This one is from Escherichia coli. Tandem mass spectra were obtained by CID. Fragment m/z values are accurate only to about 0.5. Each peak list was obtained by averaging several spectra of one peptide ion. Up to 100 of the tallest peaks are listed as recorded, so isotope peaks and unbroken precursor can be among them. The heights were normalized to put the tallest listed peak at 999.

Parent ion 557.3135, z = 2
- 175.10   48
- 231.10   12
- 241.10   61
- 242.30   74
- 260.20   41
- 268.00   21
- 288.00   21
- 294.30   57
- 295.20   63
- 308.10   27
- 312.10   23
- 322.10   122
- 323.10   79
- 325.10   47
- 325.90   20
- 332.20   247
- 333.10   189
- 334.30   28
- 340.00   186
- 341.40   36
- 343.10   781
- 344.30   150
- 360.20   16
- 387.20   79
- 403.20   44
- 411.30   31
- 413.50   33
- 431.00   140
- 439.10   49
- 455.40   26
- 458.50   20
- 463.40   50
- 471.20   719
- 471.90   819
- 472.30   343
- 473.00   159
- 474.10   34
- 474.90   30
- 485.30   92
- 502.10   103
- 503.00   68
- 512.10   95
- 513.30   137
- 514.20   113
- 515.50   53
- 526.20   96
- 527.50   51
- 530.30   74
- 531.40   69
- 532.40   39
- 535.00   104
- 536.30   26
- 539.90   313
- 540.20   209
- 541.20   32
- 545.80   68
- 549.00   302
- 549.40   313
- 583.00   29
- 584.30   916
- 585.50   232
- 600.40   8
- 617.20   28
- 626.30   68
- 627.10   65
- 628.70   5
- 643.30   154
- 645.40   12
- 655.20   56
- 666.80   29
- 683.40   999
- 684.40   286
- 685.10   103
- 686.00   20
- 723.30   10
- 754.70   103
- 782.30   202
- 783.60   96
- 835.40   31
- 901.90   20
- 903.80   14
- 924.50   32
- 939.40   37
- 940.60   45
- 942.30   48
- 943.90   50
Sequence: GNC(+57.02)VVLKPAR, probability 99%
Modified residues: carbamidomethylation on C3
Theoretical neutral mass: 1112.6124 Da
Taxon: Escherichia coli
Annotated peaks: 175.10 [y1] | 325.10 [y3-H2O] | 332.20 [b3] | 343.10 [y3] | 431.00 [b4] | 471.20 [y4] | 471.90 [y8²⁺] | 512.10 [b5-H2O] | 530.30 [b5] | 584.30 [y5] | 626.30 [b6-NH3] | 643.30 [b6] | 683.40 [y6] | 684.40 [y6 isotope] | 782.30 [y7] | 924.50 [y8-H2O] | 939.40 [b9]